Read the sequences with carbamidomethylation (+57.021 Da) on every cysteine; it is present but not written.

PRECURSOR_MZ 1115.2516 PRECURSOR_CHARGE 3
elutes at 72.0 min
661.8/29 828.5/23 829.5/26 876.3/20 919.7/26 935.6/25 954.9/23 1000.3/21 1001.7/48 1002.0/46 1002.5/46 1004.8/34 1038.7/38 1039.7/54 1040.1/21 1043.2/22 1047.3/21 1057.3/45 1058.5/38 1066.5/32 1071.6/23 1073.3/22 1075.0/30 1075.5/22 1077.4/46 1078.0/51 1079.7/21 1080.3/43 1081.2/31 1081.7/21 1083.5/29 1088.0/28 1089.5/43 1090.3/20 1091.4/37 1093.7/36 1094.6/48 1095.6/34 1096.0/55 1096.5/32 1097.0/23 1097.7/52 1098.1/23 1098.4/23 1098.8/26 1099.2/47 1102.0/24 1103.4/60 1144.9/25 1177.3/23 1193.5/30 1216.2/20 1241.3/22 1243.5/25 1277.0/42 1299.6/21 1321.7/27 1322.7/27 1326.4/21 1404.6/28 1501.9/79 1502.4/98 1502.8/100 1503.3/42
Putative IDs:
- LGGIPVGVVAVETQTVM[+15.9949]QIIPADPGQ[+0.9840]LDSHER | very low
- LGGIPVGVVAVETQTVM[+15.9949]QIIPADPGQLDSHER via the M+1 peak | very low
Observed mass: 3342.733 Da
Peak identities under the best match:
m/z 661.8: y12^2+
m/z 1002.0: y28^3+
m/z 1039.7: y9 or y29^3+
m/z 1096.0: b22^2+
m/z 1241.3: y22^2+
m/z 1277.0: y23^2+
m/z 1322.7: y12
m/z 1326.4: y24^2+
m/z 1404.6: y26^2+ or b15-17
m/z 1502.4: y28^2+

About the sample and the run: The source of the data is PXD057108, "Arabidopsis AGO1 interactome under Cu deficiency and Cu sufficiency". The sample material stems from Arabidopsis thaliana. The enzyme used for digestion was trypsin. Precursors were fragmented using CID; instrument: Orbitrap Fusion. The fragment scans are low resolution (about ±0.5 m/z).